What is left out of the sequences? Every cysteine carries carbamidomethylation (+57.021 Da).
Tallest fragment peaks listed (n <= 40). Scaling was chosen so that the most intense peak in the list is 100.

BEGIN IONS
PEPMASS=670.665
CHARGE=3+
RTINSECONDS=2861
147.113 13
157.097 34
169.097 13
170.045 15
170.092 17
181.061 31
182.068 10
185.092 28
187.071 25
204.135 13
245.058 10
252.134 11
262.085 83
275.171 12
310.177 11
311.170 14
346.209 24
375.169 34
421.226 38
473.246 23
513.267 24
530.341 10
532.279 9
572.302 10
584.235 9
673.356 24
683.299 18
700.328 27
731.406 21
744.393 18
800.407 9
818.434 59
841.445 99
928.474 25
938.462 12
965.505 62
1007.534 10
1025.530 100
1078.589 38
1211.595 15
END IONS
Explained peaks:
* 147.113 = y1 +K
* 310.177 = y2 +Y
* 673.356 = y5 +TVY
* 744.393 = y6 +A
* 841.445 = y7 +P
* 421.226 = y7++
* 928.474 = y8 +S
* 1025.530 = y9 +P
* 513.267 = y9++
* 1211.595 = y11 +GE
* 700.328 = b8
* 169.097 = b2-H2O
* 683.299 = b8-NH3
* 157.097 = GV internal
* 185.092 = PS internal
* 187.071 = GE internal
* 532.279 = PATVY internal
Best hit: VSAENAAGVGEPSPATVYYK [secure]
PTMs: none
Calculated mass: 2008.9742 Da
Matched intensity: 49%
Protein match: Titin (Ttn, A2ASS6)
Precursor neutral mass: 2008.973 Da
Residues the ladder does not order: V1-G8, G10-E11, T16-Y18
Probably co-isolated: NM[+15.9949]LFSGTNIAAGK (2+), giving y2 204.135, b2 262.085, y3 275.171, y4 346.209, b3 375.169, y8 731.406, y9 818.434, y10 965.505, y11 1078.589

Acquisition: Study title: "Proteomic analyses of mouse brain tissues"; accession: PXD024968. Sample species: Mus musculus. The peptides result from digestion with trypsin. Fragment spectra were generated by HCD and measured on Q Exactive HF.